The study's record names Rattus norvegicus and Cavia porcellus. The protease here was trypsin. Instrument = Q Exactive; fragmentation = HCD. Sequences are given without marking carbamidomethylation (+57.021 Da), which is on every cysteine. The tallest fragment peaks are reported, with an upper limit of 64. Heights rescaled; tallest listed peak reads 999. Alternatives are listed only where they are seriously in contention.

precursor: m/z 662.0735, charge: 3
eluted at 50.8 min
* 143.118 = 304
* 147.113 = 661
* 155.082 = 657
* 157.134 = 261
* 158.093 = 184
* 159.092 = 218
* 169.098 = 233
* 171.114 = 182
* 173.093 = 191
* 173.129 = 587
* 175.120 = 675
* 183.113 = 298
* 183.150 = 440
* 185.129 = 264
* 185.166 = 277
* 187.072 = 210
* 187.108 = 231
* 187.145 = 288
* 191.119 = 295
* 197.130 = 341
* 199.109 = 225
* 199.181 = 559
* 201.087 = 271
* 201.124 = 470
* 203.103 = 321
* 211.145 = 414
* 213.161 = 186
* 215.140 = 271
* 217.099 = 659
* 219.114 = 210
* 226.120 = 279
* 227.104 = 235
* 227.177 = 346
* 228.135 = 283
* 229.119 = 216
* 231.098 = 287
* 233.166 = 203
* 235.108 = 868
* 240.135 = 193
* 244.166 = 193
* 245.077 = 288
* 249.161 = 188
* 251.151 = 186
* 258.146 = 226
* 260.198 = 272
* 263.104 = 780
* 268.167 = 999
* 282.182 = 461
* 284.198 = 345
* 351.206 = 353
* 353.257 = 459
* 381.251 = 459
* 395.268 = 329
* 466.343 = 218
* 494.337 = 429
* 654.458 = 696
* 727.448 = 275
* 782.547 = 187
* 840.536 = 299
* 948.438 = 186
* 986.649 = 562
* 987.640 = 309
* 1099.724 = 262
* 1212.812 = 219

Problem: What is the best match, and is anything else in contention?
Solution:
1) FDEPGLILIGFKPLALLK	0.99

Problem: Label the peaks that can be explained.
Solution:
y1	147.113
y2	260.198
y3^2	187.145
y6	654.458
y7	782.547
y9	986.649
y10	1099.724
y11	1212.812
b2	263.104
a2	235.108
PGL internal	268.167
PLA internal	282.182
GLI internal	284.198
PGLI internal	381.251
PLAL internal	395.268
PGLIL internal	494.337

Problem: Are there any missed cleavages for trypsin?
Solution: The peptide contains none.

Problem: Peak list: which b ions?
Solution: b2.

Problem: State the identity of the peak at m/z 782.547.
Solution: The peak at m/z 782.547 comes from y7, that is, the last 7 residues (KPLALLK), charge 1+.